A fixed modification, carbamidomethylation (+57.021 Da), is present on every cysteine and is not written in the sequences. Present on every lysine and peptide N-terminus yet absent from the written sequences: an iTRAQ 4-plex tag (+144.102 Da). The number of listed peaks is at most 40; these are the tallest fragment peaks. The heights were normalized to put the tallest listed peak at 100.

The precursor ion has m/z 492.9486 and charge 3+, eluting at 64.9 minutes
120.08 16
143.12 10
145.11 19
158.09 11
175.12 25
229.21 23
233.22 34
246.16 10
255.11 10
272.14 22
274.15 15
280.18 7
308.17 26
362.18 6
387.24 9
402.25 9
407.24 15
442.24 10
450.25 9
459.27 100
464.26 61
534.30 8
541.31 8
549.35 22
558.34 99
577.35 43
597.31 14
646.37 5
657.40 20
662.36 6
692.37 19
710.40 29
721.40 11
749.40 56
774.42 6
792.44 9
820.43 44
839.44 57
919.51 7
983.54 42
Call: YVGLN(deam)GAVVGINR
Conf.: 99%
Chemical formula: C63[13C]3H109N18[15N]O19
Calculated monoisotopic mass: 1475.8218 Da
Precursor error: +1.5 ppm
Bond coverage: 11 of 12
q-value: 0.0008
Observed mass: 1475.824 Da
Order not fixed by the main ion series: I11-N12
Assigned peaks:
y1+: 175.12
y3+: 402.25
y4+: 459.27
y5+: 558.34
y6+: 657.40
b1+: 308.17
b2+: 407.24
b3+: 464.26
b4+: 577.35
b5+: 692.37
b6+: 749.40
b7+: 820.43
b8+: 919.51
y1-NH3+: 158.09
y2-NH3+: 272.14
y4-NH3+: 442.24
y5-NH3+: 541.31
a1+: 280.18
a4+: 549.35
a6+: 721.40
a7+: 792.44
intact tag: 145.11

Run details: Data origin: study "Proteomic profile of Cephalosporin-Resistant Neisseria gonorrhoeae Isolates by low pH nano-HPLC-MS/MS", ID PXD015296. In terms of species, the sample is from Neisseria gonorrhoeae. The study compares the whole-cell proteomes of three extended-spectrum cephalosporin-resistant Neisseria gonorrhoeae clinical isolates with the susceptible reference strain ATCC 49226 to explore resistance mechanisms. All four strains were labelled with iTRAQ 4plex, mixed, and fractionated by high-pH reversed-phase chromatography before low-pH nano-LC-MS/MS. Digested with trypsin. The experiment used Q Exactive as its mass spectrometer.